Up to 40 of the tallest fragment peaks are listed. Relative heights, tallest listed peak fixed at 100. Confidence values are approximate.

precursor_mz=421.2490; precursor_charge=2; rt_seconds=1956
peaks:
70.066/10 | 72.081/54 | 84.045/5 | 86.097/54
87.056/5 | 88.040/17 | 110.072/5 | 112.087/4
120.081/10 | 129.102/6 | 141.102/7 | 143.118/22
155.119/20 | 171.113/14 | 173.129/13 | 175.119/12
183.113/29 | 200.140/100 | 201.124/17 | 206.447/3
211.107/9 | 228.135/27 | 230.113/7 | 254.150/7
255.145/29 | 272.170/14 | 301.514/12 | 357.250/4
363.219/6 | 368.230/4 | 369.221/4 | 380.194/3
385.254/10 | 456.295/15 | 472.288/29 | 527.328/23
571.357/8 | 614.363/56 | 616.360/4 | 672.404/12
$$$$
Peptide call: NLSAALPR
Probability correct: 99%
Mods: none
Molecular formula: C36H64N12O11
Calculated monoisotopic mass: 840.4818 Da
Error: +2.0 ppm
Explained intensity: 64%
Bond coverage: 6 of 7
Source protein: Xaa-Pro aminopeptidase (OGH68_18235, A0ABY6IHQ5)
Species: Streptomyces peucetius
Order not fixed by the main ion series: N1-L2
Peak labels: immonium P (70.066), immonium L/I (86.097), a1 (87.056), immonium R-NH3 (112.087), int LS-CO (173.129), y1 (175.119), int LS-H2O (183.113), a2 (200.140), int LS (201.124), b2-NH3 (211.107), b2 (228.135), int SAA (230.113), y2-NH3 (255.145), y2 (272.170), y3-NH3 (368.230), y3 (385.254), y4 (456.295), y5 (527.328), y6 (614.363)

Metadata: Sample from Streptomyces peucetius subsp. caesius. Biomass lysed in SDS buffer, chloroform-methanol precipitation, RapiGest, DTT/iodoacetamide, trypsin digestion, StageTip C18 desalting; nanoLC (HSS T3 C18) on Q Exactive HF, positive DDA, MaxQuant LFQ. Digestion enzyme: trypsin. Acquired on Q Exactive HF with HCD.